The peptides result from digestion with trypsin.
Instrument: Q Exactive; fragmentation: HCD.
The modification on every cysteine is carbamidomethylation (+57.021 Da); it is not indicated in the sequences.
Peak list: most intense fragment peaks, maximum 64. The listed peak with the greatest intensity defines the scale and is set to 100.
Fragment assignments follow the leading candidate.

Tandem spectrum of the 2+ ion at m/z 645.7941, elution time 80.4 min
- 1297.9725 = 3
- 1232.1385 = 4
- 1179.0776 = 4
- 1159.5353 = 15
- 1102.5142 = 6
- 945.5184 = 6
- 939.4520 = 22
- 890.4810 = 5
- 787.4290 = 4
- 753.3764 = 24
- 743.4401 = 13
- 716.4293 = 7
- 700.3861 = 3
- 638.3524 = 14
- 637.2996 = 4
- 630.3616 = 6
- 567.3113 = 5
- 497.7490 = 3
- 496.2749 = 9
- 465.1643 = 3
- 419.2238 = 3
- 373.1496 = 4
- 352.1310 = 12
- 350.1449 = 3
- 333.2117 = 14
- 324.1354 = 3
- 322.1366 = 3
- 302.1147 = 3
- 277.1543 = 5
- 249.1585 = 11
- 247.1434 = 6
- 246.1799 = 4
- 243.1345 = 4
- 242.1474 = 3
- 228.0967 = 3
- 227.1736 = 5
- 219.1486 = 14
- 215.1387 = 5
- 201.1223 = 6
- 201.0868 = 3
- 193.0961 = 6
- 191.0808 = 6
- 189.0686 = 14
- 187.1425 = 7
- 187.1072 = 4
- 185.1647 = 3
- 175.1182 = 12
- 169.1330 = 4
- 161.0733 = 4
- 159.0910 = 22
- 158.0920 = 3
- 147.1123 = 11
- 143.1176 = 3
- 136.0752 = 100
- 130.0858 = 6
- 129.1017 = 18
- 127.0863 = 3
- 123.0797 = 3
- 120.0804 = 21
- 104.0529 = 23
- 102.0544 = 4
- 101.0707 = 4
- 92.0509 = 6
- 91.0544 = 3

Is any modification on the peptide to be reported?
Modifications to report: none.

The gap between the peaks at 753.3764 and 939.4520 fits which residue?
Taking the difference yields 186.0756, in agreement with tryptophan (W), residue mass 186.0793.

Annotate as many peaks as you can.
147.1123 y_1 +K
246.1799 y_2 +V
333.2117 y_3 +S
496.2749 y_4 +Y
567.3113 y_5 +A
638.3524 y_6 +A
753.3764 y_7 +D
939.4520 y_8 +W
1102.5142 y_9 +Y
1159.5353 y_10 +G
189.0686 b_2 +MG
352.1310 b_3 +Y
129.1017 y_1-H2O
130.0858 y_1-NH3
161.0733 a_2
324.1354 a_3
187.1072 internal SV
302.1147 internal WD
322.1366 internal AYS
373.1496 internal WDA
104.0529 M immonium
136.0752 Y immonium
159.0910 W immonium

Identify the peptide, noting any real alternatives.
MGYWDAAYSVK - high, 99%

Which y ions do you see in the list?
y1, y2, y3, y4, y5, y6, y7, y8, y9 and y10.

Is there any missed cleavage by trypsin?
None.

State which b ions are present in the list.
b2 and b3.

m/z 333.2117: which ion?
You are looking at y_3 at m/z 333.2117, which corresponds to the last 3 residues (SVK), charge 1+.